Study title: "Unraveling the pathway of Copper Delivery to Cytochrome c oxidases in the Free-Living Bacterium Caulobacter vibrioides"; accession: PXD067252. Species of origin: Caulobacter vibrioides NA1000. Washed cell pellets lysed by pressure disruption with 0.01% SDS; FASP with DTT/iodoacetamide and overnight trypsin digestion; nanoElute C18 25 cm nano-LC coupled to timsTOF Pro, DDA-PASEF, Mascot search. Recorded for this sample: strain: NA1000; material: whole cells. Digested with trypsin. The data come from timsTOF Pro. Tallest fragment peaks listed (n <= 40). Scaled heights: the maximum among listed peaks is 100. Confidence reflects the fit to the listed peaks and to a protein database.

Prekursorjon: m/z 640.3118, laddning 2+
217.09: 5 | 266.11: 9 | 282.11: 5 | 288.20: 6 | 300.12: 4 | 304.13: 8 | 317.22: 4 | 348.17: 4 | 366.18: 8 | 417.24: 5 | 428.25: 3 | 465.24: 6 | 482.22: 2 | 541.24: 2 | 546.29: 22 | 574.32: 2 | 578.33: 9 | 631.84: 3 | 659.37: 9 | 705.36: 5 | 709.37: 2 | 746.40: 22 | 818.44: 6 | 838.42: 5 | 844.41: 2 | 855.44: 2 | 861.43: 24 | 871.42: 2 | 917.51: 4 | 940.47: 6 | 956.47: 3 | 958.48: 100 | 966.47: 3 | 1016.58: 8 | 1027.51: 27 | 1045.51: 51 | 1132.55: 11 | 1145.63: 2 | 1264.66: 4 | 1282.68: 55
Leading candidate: FSSPDSIEEIR (99%)
Modifications: none | Chemical formula: C55H86N14O21 | Calculated mass: 1278.6092 Da | Precursor mass error: -0.1 ppm | Cleavages seen: 9 of 10 | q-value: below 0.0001 | Order not shown by the fragments: I10-R11
Fragment annotation:
217.09: 5 <b2-H2O> | 266.11: 9 <unknown> | 282.11: 5 <internal SPD-H2O> | 288.20: 6 <y2> | 300.12: 4 <internal SPD> | 304.13: 8 <b3-H2O> | 317.22: 4 <unknown> | 348.17: 4 <unknown> | 366.18: 8 <unknown> | 417.24: 5 <y3> | 428.25: 3 <unknown> | 465.24: 6 <unknown> | 482.22: 2 <unknown> | 541.24: 2 <unknown> | 546.29: 22 <y4> | 574.32: 2 <unknown> | 578.33: 9 <unknown> | 631.84: 3 <unknown> | 659.37: 9 <y5> | 705.36: 5 <unknown> | 709.37: 2 <unknown> | 746.40: 22 <y6> | 818.44: 6 <unknown> | 838.42: 5 <unknown> | 844.41: 2 <unknown> | 855.44: 2 <unknown> | 861.43: 24 <y7> | 871.42: 2 <unknown> | 917.51: 4 <unknown> | 940.47: 6 <y8-H2O> | 956.47: 3 <unknown> | 958.48: 100 <y8> | 966.47: 3 <unknown> | 1016.58: 8 <unknown> | 1027.51: 27 <y9-H2O> | 1045.51: 51 <y9> | 1132.55: 11 <y10> | 1145.63: 2 <unknown> | 1264.66: 4 <unknown> | 1282.68: 55 <unknown>